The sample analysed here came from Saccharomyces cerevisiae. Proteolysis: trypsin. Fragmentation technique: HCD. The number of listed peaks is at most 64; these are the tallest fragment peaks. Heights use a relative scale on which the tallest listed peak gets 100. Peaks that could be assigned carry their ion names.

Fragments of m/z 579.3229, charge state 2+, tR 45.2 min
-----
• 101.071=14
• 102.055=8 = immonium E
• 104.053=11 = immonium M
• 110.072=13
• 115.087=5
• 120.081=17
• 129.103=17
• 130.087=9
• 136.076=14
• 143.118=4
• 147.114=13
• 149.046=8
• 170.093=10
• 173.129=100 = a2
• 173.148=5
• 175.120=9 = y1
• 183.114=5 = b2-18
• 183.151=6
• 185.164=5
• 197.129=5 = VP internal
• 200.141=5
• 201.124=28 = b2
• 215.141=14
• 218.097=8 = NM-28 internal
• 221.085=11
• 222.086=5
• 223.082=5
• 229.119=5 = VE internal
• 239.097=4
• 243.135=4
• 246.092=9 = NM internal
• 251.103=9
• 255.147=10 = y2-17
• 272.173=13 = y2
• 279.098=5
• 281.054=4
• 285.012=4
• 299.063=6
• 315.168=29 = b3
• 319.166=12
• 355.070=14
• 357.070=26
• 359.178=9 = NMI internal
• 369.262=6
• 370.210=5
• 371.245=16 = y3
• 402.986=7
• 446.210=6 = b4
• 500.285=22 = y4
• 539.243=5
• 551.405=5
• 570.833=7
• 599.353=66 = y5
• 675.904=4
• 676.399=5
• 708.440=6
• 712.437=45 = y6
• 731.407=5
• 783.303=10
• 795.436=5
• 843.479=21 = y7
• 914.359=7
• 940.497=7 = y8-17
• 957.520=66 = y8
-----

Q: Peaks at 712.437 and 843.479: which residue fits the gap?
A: Between the peaks lies a gap of 131.042, matching methionine (M), for which the residue mass is 131.040.

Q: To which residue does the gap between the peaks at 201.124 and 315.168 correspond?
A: A residue mass of 114.043, that of asparagine (N), matches the observed gap of 114.044.

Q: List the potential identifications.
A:
  TVNMIVEVPR, 0.99